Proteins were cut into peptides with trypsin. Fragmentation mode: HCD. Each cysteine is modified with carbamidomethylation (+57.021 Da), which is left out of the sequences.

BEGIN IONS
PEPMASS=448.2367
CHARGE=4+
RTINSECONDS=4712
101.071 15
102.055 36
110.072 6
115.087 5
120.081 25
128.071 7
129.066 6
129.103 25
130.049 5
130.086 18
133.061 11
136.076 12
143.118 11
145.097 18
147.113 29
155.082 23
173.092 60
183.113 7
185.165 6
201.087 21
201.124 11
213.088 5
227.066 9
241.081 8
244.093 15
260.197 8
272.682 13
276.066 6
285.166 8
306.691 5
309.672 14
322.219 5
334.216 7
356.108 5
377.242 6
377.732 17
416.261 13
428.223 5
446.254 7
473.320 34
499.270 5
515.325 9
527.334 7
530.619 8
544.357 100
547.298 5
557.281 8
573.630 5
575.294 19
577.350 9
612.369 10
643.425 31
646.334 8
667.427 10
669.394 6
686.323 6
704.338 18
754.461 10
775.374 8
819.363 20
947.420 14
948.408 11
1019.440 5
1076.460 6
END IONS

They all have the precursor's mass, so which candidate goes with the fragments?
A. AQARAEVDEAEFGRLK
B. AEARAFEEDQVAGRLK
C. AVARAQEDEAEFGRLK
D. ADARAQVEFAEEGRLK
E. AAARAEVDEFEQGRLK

Select B (AEARAFEEDQVAGRLK).

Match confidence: 99%
Ions assigned: 101.071: Imm-Q | 102.055: Imm-E | 120.081: Imm-F | 129.066: int. AG | 129.103: y1-18 | 130.086: y1-17 | 147.113: y1 | 173.092: a2 | 201.087: b2 | 244.093: int. DQ | 260.197: y2 | 272.682: y5^2 | 285.166: int. AGR | 322.219: y6^2 | 377.732: y7-17^2 | 428.223: b4 | 446.254: int. ARAF | 473.320: y4 | 527.334: y5-17 | 530.619: y14^3 | 544.357: y5 | 573.630: y15^3 | 643.425: y6 | 646.334: b6 | 754.461: y7-17 | 775.374: b7 | 1019.440: b9